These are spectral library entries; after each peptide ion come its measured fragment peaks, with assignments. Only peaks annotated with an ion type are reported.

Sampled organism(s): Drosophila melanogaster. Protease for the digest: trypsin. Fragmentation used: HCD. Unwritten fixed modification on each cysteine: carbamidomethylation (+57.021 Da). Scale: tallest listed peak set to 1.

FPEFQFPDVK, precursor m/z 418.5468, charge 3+
<pre>
120.082 : 1.000 (immonium F)
129.103 : 0.167 (y1-H2O)
130.087 : 0.101 (y1-NH3)
147.113 : 0.170 (y1)
213.088 : 0.275 (internal-PD)
217.135 : 0.074 (a2)
227.104 : 0.083 (internal-PE)
228.172 : 0.038 (y2-H2O)
245.129 : 0.121 (b2)
246.182 : 0.270 (y2)
312.157 : 0.091 (internal-PDV)
356.161 : 0.054 (b3-H2O)
361.209 : 0.067 (y3)
374.172 : 0.120 (b3)
458.262 : 0.239 (y4)
493.247 : 0.051 (a4)
521.241 : 0.095 (b4)
632.269 : 0.048 (b5-NH3)
649.299 : 0.069 (b5)
</pre>
Conf.: 0.99

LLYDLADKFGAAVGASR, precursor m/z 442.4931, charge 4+
<pre>
120.081 : 0.439 (immonium F)
136.076 : 0.756 (immonium Y)
158.093 : 0.136 (y1-NH3)
175.120 : 0.264 (y1)
199.182 : 0.445 (a2)
227.176 : 0.282 (b2)
262.152 : 0.238 (y2)
279.098 : 0.098 (internal-YD)
333.189 : 0.109 (y3)
390.211 : 1.000 (y4)
392.183 : 0.107 (internal-LYD)
489.278 : 0.186 (y5)
631.851 : 0.092 (y13 2+)
835.446 : 0.093 (y9)
</pre>
Conf.: 0.99

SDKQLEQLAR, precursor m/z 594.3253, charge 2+
<pre>
101.072 : 0.095 (immonium Q)
175.120 : 0.227 (y1)
203.067 : 0.051 (b2)
244.130 : 0.108 (internal-DK)
246.157 : 0.142 (y2)
257.162 : 0.050 (internal-KQ)
313.152 : 0.130 (b3-H2O)
331.162 : 0.096 (b3)
441.211 : 0.153 (b4-H2O)
442.195 : 0.087 (b4-NH3)
459.221 : 0.236 (b4)
487.302 : 0.268 (y4)
493.295 : 0.113 (y8 2+)
542.299 : 0.060 (y9-NH3 2+)
550.809 : 0.055 (y9 2+)
572.308 : 0.047 (b5)
585.320 : 0.054 (precursor-H2O 2+)
585.815 : 0.079 (precursor-NH3 2+)
616.344 : 0.523 (y5)
729.429 : 1.000 (y6)
839.480 : 0.111 (y7-H2O)
840.464 : 0.183 (y7-NH3)
857.489 : 0.977 (y7)
985.584 : 0.047 (y8)
</pre>
Conf.: 0.99

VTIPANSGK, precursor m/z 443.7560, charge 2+
<pre>
129.103 : 0.970 (y1-H2O)
130.087 : 0.247 (y1-NH3)
147.113 : 0.356 (y1)
173.129 : 0.153 (a2)
183.114 : 0.221 (b2-H2O)
186.124 : 0.163 (y2-H2O)
187.109 : 0.058 (y2-NH3)
201.124 : 0.266 (b2)
283.141 : 0.063 (internal-PAN)
287.154 : 0.115 (y6 2+)
296.199 : 0.102 (b3-H2O)
405.210 : 0.117 (y4)
476.253 : 0.072 (y5)
555.293 : 0.074 (y6-H2O)
573.302 : 1.000 (y6)
686.385 : 0.178 (y7)
787.434 : 0.065 (y8)
</pre>
Conf.: 0.99